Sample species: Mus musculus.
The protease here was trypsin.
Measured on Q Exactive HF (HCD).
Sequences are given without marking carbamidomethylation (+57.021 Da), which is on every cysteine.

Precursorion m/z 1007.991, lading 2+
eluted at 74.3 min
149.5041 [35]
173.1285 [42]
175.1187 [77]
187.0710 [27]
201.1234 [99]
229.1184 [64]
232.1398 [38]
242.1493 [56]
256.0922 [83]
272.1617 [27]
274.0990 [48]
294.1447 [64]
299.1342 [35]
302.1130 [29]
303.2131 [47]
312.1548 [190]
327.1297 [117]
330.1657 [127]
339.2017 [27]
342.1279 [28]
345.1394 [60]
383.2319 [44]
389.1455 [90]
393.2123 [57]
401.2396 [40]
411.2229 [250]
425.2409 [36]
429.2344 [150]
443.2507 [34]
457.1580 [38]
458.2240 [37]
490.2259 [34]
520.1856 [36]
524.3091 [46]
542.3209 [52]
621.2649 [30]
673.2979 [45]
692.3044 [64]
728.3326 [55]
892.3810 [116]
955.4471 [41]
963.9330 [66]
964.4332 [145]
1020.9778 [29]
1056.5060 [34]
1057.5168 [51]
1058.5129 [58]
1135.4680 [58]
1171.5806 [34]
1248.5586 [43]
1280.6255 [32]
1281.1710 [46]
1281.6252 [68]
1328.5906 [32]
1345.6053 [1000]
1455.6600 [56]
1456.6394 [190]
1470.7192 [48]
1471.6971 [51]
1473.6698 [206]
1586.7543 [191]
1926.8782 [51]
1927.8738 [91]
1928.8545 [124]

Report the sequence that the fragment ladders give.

The neutral mass of the precursor (m/z 1007.991, 2+) is 2013.967 Da.

The y-ion series, read from the C-terminus, with a start of 19.018 (water plus a proton):
y1 175.1187: +156.1009 = R
y2 232.1398: +57.0211 = G
y4 490.2259: +258.0861 = perhaps E + E
y5 621.2649: +131.0390 = M
y6 692.3044: +71.0395 = A
y8 892.3810: +200.0766 = tentatively A + E, order unknown
y10 1135.4680: +243.0870 = tentatively D + Q, or E + N, or G + W, order unknown
y11 1248.5586: +113.0906 = L/I
y12 1345.6053: +97.0467 = P
y13 1473.6698: +128.0645 = Q
y14 1586.7543: +113.0845 = L/I
How far from the last y ion to MH+? 428.22 = a stretch that the mass alone does not identify

Reading the b ions from the N-terminus, with a proton (1.007) as the start:
b2 229.1184: +228.1111 = tentatively D + L/I, or E + V, or M + P, order unknown
b3 330.1657: +101.0473 = T
b4 429.2344: +99.0687 = V
b5 542.3209: +113.0865 = L/I

These singly charged ions give only part of the sequence: [228.1111]TVLQPL[243.0870][200.0766]AM[258.0861]GR. Read L as L or I.

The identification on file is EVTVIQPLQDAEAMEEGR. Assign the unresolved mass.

Gap 228.1111 -> EV (228.111)
Gap 243.0870 -> QD (243.086)
Gap 200.0766 -> AE (200.080)
Gap 258.0861 -> EE (258.085)
Peptide mass: 2013.968 Da (calculated).

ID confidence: 0.99
Fragment matches: 1345.61 is y12, 411.22 is b4-H2O, 1473.67 is y13, 1586.75 is y14, 312.15 is b3-H2O, 1456.64 is y13-NH3, 429.23 is b4, 330.17 is b3, 892.38 is y8, 201.12 is a2, 175.12 is y1, 229.12 is b2, 692.30 is y6, 1135.47 is y10, 242.15 is internal IQ, 1455.66 is y13-H2O, 728.33 is y13-H2O++, 542.32 is b5, 524.31 is b5-H2O, 673.30 is y12++, 1248.56 is y11, 401.24 is a4, 232.14 is y2, 490.23 is y4, 1328.59 is y12-NH3, 621.26 is y5, 187.07 is internal DA, 339.20 is internal IQP